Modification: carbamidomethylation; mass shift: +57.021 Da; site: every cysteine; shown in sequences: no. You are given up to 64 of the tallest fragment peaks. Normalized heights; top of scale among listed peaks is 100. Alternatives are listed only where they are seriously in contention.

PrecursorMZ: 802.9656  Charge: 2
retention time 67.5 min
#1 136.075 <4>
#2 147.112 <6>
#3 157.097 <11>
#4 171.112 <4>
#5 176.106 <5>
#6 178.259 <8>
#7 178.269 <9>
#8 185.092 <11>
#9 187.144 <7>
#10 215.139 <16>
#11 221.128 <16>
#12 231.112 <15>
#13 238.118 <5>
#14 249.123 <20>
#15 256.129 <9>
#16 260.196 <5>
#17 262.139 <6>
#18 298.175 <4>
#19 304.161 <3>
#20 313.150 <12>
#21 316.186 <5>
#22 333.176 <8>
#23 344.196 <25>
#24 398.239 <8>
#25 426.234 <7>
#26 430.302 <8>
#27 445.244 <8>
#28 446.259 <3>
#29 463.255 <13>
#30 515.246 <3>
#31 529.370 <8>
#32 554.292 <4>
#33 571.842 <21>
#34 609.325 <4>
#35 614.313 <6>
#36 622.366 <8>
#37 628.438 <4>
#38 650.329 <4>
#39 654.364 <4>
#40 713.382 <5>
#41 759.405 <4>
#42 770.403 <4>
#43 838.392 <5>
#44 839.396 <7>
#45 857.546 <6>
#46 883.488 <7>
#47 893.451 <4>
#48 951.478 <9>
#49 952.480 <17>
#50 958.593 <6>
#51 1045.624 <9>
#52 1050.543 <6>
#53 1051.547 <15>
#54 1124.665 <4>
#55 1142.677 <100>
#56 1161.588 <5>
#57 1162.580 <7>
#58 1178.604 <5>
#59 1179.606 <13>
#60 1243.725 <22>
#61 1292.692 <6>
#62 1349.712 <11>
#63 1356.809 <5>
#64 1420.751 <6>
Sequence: FTITPSTTQVVGILK
Match probability: 0.99
Other possibilities: none found
Modified residues: none | Elemental formula: C74H125N17O22 | Explained intensity: 59% | From protein: F-actin-capping protein subunit alpha-2 (CAPZA2, A0M8R8) | Protein positions: 179-193 | Stretches of unproven order: F1-T2, T8-Q9, G12-I13
Identified fragments: y1 147.112; y2 260.196; y4 430.302; y5 529.370; y6 628.438; y8 857.546; y9 958.593; y10 1045.624; y11 1142.677; y11++ 571.842; y12 1243.725; y12++ 622.366; y13 1356.809; b2 249.123; b4 463.255; y11-H2O 1124.665; b2-H2O 231.112; b3-H2O 344.196; b4-H2O 445.244; a2 221.128; VG internal 157.097; GI internal 171.112; TI-CO internal 187.144; TI internal 215.139; TIT-H2O internal 298.175; TIT internal 316.186; PSTTQ internal 515.246; PSTTQV internal 614.313
Likely co-fragmented peptide: SPAGLQVLNDYLADK/2 at m/z 802.42, with b2 185.092; b3 256.129; y2 262.139; b4 313.150; y3 333.176; b5 426.234; y4 446.259; b6 554.292; y5 609.325; y7 838.392; y8 951.478; y9 1050.543; y10 1178.604

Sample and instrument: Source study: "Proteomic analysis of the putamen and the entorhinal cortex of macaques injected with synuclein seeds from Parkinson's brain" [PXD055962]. Recorded for this sample: organism: Papio (baboon). Proteolytic enzyme: trypsin. Measured on Orbitrap Fusion Lumos (HCD).